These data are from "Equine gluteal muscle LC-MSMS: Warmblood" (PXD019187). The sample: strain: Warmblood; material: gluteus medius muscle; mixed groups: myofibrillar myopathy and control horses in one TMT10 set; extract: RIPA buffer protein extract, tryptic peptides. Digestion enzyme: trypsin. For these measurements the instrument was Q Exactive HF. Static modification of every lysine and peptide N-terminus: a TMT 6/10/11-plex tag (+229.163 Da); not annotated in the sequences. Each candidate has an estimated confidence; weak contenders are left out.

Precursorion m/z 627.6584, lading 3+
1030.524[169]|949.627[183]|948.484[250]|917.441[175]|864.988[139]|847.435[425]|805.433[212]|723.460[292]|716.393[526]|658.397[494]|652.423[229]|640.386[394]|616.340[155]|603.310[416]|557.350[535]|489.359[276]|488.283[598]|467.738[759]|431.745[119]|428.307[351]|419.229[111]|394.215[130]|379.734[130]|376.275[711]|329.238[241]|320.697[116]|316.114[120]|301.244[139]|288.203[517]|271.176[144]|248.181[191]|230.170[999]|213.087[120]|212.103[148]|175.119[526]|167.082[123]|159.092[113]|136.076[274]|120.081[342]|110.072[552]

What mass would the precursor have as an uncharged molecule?
It is 1879.953 Da, since (m/z − 1.00728) × 3 gives that value.

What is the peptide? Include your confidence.
  VVETM[+15.9949]QTMLDAEIR, 99%

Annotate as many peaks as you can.
| m/z | ion |
|---|---|
| 175.119 | y1 |
| 230.170 | cleaved tag |
| 271.176 | y2-NH3 |
| 288.203 | y2 |
| 301.244 | a1 |
| 316.114 | int(DAE) |
| 329.238 | b1 |
| 428.307 | b2 |
| 488.283 | y4 |
| 557.350 | b3 |
| 603.310 | y5 |
| 640.386 | b4-H2O |
| 658.397 | b4 |
| 716.393 | y6 |
| 805.433 | b5 |
| 847.435 | y7 |
| 948.484 | y8 |

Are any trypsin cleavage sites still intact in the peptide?
Zero.